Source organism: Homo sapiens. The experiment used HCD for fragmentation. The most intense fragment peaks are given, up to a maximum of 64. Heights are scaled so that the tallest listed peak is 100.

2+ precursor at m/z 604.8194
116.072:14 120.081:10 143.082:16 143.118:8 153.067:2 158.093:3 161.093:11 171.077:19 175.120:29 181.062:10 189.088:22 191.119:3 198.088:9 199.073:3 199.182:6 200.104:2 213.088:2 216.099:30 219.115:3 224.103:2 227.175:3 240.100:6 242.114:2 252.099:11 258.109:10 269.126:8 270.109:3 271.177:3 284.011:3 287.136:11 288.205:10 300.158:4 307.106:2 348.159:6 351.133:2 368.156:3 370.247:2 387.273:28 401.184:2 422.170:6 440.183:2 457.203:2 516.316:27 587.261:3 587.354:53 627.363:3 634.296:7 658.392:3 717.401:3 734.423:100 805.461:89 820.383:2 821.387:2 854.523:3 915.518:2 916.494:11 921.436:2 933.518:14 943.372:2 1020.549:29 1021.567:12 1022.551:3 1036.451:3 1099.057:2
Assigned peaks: 175.120 (y1 +R) | 288.205 (y2 +L) | 387.273 (y3 +V) | 516.316 (y4 +E) | 587.354 (y5 +A) | 734.423 (y6 +F) | 805.461 (y7 +A) | 933.518 (y8 +Q) | 1020.549 (y9 +S) | 189.088 (b2 +ST) | 921.436 (b9) | 158.093 (y1-NH3) | 271.177 (y2-NH3) | 370.247 (y3-NH3) | 717.401 (y6-NH3) | 915.518 (y8-H2O) | 916.494 (y8-NH3) | 171.077 (b2-H2O) | 258.109 (b3-H2O) | 457.203 (b5-H2O) | 161.093 (a2) | 191.119 (internal AF-CO) | 198.088 (internal SQ-H2O) | 200.104 (internal QA) | 216.099 (internal SQ) | 219.115 (internal AF) | 269.126 (internal SQA-H2O) | 287.136 (internal SQA) | 300.158 (internal AEV) | 348.159 (internal FAE) | 120.081 (imm F)
Best candidate: STSQAFAEVLR
Confidence in the match: 0.99
Chemical formula: C52H85N15O18 | Mass error: +3.8 ppm | Intensity explained: 78% | Source protein: GTP-binding protein 8 (GTPBP8, Q8N3Z3) | Location: 28-38 | Protein's organism: Homo sapiens